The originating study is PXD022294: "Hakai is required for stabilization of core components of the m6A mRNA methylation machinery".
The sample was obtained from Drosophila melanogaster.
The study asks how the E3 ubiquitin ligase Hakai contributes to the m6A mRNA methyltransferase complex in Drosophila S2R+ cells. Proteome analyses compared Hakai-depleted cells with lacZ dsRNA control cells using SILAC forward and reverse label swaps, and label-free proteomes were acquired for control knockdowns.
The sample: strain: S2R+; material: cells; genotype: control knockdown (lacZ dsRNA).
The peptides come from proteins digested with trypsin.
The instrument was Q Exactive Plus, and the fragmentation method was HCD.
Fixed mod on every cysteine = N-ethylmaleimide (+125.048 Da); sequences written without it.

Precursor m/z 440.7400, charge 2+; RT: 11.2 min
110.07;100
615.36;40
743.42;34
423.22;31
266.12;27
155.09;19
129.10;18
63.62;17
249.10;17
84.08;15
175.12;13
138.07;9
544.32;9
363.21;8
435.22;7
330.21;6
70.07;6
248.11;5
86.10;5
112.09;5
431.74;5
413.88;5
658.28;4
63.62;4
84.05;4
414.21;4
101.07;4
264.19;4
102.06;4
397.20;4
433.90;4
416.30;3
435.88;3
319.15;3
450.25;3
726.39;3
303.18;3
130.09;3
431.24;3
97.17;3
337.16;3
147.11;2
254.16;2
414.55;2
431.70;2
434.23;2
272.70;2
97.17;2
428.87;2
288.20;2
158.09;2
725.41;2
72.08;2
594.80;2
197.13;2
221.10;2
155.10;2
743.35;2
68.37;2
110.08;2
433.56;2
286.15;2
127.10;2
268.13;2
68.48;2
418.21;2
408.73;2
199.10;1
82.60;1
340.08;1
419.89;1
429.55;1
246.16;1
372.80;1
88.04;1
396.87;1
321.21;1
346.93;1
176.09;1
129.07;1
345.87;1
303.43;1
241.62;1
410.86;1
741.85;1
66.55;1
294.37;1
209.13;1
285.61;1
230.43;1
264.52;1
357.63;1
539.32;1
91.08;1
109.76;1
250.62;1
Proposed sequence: HQALQQR, very strong
Monoisotopic mass: 879.4675 Da; Mass error: -2.3 ppm; Cleavages seen: 6 of 6; Protein: Mediator of RNA polymerase II transcription subunit 13 (skd, Q7KTX8); Residues: 1211-1217; Neutral mass: 879.465 Da; Order taken from the database: none
Annotation: 175.12: y1, 303.18: y2, 431.24: y3, 544.32: y4, 615.36: y5, 743.42: y6, 266.12: b2, 337.16: b3, 450.25: b4, 158.09: y1-NH3, 286.15: y2-NH3, 414.21: y3-NH3, 726.39: y6-NH3, 248.11: b2-H2O, 249.10: b2-NH3, 319.15: b3-H2O, 431.74: p-H2O++, 84.05: Q-NH3 immonium, 86.10: L/I immonium, 101.07: Q immonium, 110.07: H immonium, 112.09: R-NH3 immonium